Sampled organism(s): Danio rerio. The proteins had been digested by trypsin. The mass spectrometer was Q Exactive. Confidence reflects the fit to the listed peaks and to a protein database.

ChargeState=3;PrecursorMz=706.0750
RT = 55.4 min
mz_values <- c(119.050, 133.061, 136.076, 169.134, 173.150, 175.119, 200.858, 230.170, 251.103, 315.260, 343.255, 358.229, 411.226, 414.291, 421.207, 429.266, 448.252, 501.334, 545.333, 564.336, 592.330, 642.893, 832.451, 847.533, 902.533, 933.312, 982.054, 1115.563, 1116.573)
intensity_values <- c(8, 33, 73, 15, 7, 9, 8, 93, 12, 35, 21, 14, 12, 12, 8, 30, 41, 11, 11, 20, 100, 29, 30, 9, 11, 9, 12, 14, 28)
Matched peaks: y1 175.12; y4 448.25; y8 832.45; y11 1115.56; b1 343.26; b2 414.29; b3 545.33; b5++ 501.33; b8++ 642.89; a1 315.26; tag ion 230.17
Candidate: [+229.1629]-IAMVK[+229.1629]PADLGVDVSSR
How sure: strong, 90%
Mods: a TMT 6/10/11-plex tag on the N-terminus and a TMT 6/10/11-plex tag on K5 | Chemical formula: C87[13C]8H164N22[15N]2O27S | Monoisotopic mass: 2115.2128 Da | Precursor mass error: -4.5 ppm | Matched intensity: 43% | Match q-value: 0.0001 | Source protein: Electron transfer flavoprotein subunit beta (etfb, Q7ZV76) | Location: 205-220 | Protein's organism: Danio rerio | Precursor neutral mass: 2115.203 Da